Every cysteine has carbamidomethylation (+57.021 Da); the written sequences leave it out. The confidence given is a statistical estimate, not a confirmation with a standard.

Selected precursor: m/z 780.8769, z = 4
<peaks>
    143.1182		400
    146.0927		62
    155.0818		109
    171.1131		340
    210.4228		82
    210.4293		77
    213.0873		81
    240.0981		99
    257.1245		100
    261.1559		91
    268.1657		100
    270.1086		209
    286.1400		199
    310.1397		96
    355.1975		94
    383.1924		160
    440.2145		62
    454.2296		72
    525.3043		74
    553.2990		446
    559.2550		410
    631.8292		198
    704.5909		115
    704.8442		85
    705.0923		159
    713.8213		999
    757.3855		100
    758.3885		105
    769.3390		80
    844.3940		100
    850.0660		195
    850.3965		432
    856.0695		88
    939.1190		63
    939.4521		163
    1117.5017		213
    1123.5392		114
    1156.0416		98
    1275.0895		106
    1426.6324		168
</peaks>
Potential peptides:
1) CPSKAVDPGLPSVKQEPPDPEEDKEENK as its M+1 isotope	60%
Labelled peaks: 261.1559 is y2 | 1117.5017 is y9 | 559.2550 is y9^2+ | 1426.6324 is y12 | 713.8213 is y12^2+ | 769.3390 is y13-H2O^2+ | 268.1657 is internal PGL | 270.1086 is internal DPG | 286.1400 is internal AVD | 310.1397 is internal PPD | 355.1975 is internal GLPS | 383.1924 is internal AVDP

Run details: The material is from Homo sapiens. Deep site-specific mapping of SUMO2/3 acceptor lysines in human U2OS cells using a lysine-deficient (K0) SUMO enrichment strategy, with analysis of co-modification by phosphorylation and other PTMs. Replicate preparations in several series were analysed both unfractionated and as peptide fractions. Recorded for this sample: strain: U2OS; material: cells; method: Q Exactive HF; fraction: F3. Ion dissociation was performed by HCD.